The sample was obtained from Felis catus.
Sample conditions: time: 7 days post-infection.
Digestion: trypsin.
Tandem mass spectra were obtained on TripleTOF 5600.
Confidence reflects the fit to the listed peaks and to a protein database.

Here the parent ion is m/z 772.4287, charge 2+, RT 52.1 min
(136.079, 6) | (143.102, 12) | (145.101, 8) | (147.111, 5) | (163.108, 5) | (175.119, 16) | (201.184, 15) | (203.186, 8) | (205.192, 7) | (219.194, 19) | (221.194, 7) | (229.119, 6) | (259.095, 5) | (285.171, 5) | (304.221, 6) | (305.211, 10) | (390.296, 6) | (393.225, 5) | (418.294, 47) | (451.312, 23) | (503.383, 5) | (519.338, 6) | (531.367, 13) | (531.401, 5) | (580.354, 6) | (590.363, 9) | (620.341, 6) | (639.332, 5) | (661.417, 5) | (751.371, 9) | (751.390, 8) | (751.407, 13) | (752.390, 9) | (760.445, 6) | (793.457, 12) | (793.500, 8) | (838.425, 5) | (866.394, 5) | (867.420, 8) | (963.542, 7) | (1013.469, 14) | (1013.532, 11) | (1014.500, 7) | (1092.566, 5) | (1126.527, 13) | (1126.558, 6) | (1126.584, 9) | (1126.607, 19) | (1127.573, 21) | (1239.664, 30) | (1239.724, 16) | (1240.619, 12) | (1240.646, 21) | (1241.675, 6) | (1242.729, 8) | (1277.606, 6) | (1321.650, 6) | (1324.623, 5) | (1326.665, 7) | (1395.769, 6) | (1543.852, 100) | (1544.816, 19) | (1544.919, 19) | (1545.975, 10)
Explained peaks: 175.119 y1 +R, 393.225 y3 +AF, 620.341 y6 +AGV, 751.390 y7 +M, 1013.469 y9 +FD, 1126.584 y10 +L, 418.294 b1 +[iTRAQ8plex]-L, 390.296 a1, 503.383 a2, 1543.852 parent, 305.211 whole tag
First choice: [iTRAQ8plex]-LLFDMAGVAFR
Confidence: confident
PTMs: an iTRAQ 8-plex tag on the N-terminus; Chemical formula: C65[13C]7H114N17[15N]O17S; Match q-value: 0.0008; Neutral mass: 1542.843 Da